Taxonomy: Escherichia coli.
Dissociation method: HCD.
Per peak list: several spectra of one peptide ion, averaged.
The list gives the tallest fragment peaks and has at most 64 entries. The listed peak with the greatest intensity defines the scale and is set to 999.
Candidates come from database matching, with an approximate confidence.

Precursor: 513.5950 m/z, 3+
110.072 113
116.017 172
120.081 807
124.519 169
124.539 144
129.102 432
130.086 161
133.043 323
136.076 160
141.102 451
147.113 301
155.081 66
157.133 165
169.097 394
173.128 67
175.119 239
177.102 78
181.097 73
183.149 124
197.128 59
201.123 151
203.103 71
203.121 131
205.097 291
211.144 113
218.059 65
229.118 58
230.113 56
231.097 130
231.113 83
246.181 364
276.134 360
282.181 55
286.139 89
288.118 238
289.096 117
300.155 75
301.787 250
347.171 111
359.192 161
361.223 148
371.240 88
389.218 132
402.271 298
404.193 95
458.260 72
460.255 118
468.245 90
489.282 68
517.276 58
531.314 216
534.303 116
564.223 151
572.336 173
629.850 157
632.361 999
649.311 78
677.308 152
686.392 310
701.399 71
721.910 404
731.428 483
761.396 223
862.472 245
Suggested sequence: FGAIAGC[Carbamidomethyl]MVTEGVVK (99%)
Modified residues: carbamidomethylation on C7 | Explained intensity: 58% | Cleavages seen: 13 of 14 | Organism: Escherichia coli
Marked peaks:
* 147.113 = y1
* 246.181 = y2
* 173.128 = y3^2+
* 402.271 = y4
* 531.314 = y5
* 632.361 = y6
* 731.428 = y7
* 862.472 = y8
* 205.097 = b2
* 276.134 = b3
* 389.218 = b4
* 460.255 = b5
* 517.276 = b6
* 677.308 = b7
* 129.102 = y1-18
* 130.086 = y1-17
* 177.102 = a2
* 361.223 = a4
* 489.282 = a6
* 649.311 = a7
* 201.123 = int VT
* 203.103 = int TE-28
* 203.121 = int MV-28
* 218.059 = int GC[Carbamidomethyl]
* 231.097 = int TE
* 231.113 = int MV
* 286.139 = int EGV
* 288.118 = int TEG
* 289.096 = int AGC[Carbamidomethyl]
* 120.081 = immonium F
* 133.043 = immonium C(cam)